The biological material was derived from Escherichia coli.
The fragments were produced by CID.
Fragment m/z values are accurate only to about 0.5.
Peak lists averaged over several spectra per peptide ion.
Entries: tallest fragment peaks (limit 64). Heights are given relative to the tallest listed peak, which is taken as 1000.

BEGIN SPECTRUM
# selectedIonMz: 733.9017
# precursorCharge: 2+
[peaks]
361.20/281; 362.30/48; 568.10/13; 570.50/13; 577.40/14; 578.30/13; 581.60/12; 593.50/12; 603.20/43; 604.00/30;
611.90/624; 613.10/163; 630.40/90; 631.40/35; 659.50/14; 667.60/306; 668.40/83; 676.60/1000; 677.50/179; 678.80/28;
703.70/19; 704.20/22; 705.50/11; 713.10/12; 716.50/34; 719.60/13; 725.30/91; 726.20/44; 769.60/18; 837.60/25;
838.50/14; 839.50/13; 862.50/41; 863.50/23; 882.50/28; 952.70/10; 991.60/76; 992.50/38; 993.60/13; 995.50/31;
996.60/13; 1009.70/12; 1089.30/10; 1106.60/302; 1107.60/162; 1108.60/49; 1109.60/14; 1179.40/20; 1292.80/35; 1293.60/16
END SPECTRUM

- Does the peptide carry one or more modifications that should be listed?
  No modification to report.

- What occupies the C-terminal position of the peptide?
  R, that is, arginine.

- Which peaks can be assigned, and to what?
  361.20: y3 | 630.40: y6 | 611.90: y11²⁺ | 676.60: y12²⁺ | 837.60: b7 | 991.60: b9 | 1106.60: b10 | 1292.80: b12 | 882.50: y8-NH3 | 995.50: y9-NH3 | 667.60: y12-H2O²⁺ | 362.30: y3 isotope | 631.40: y6 isotope | 838.50: b7 isotope | 992.50: b9 isotope | 996.60: y9-NH3 isotope | 1107.60: b10 isotope

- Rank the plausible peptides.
  DEPILLRPGDSVR - almost certain

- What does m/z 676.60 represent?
  Ion: y12²⁺. m/z: 676.60. Corresponds to the last 12 residues (EPILLRPGDSVR), charge 2+.

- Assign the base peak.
  mz=676.60; ion=y12²⁺; description=the last 12 residues (EPILLRPGDSVR), charge 2+

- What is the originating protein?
  5-oxoprolinase subunit B (pxpB, P0AAV4), residues 197 to 209.

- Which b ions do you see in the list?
  b7, b9, b10 and b12.